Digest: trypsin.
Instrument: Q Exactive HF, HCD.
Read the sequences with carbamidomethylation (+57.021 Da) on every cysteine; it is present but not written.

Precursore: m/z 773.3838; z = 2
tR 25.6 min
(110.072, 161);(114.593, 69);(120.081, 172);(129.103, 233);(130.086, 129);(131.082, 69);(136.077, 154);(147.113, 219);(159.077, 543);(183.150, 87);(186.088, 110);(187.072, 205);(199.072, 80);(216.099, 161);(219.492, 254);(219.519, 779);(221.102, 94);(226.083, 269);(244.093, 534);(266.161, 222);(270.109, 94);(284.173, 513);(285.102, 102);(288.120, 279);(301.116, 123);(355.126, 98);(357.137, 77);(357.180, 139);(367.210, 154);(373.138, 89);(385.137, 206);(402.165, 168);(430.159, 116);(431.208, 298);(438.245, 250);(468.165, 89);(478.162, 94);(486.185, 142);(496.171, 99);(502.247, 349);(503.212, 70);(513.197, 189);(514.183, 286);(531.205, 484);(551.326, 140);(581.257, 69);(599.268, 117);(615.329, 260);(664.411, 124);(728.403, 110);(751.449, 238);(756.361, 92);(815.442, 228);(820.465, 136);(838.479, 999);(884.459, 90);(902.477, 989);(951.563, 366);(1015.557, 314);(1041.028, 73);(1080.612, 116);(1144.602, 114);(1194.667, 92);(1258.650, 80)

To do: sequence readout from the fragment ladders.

The 2+ precursor at m/z 773.3838 corresponds to a neutral mass of 1544.753 Da.

y ladder, read from the C-terminal end, beginning with water plus a proton (19.018):
y1 147.113: +128.095 = K
y2 284.173: +137.060 = H
y3 431.208: +147.035 = M(+15.99)
y4 502.247: +71.039 = A
y5 615.329: +113.082 = L/I
y7 815.442: +200.113 = maybe L/I + S, or T + V; order not shown
y8 902.477: +87.035 = S
y9 1015.557: +113.080 = L/I
y10 1144.602: +129.045 = E
y11 1258.650: +114.048 = N
Beyond the last y ion, up to the whole peptide (MH+): 287.11 = maybe T + W; order not shown

b ions: N-terminus first, starting mass one proton (1.007):
b2 159.077: +158.070 = maybe A + S, or G + T; order not shown
b3 288.120: +129.043 = E
b4 402.165: +114.045 = N
b5 531.205: +129.040 = E

What the steps support is <gap 158.070>ENELS<gap 200.113>LAM(ox)HK; they leave the rest open. Leu and Ile weigh the same, so both are written L.

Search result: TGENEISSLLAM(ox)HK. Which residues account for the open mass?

TG weighs 158.069, for the gap of 158.070.
SL weighs 200.116, for the gap of 200.113.
Calculated mass 1544.750 Da; observed 1544.753 Da.

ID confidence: very high
Matched peaks: 110.07 [immonium H], 129.10 [y1-H2O], 130.09 [y1-NH3], 131.08 [a2], 147.11 [y1], 159.08 [b2], 187.07 [int. GE], 216.10 [int. EN-CO], 226.08 [int. EN-H2O], 244.09 [int. EN], 266.16 [y2-H2O], 270.11 [b3-H2O], 284.17 [y2], 285.10 [int. M(ox)H], 288.12 [b3], 301.12 [int. GEN], 355.13 [int. ENE-H2O], 357.18 [int. NEI], 367.21 [y3-CH4SO], 373.14 [int. ENE], 385.14 [b4-NH3], 402.17 [b4], 430.16 [int. GENE], 431.21 [y3], 438.25 [y4-CH4SO], 502.25 [y4], 503.21 [a5], 513.20 [b5-H2O], 514.18 [b5-NH3], 531.21 [b5], 615.33 [y5], 664.41 [y6-CH4SO], 751.45 [y7-CH4SO], 815.44 [y7], 838.48 [y8-CH4SO], 884.46 [y8-H2O], 902.48 [y8], 951.56 [y9-CH4SO], 1015.56 [y9], 1080.61 [y10-CH4SO], 1144.60 [y10], 1258.65 [y11]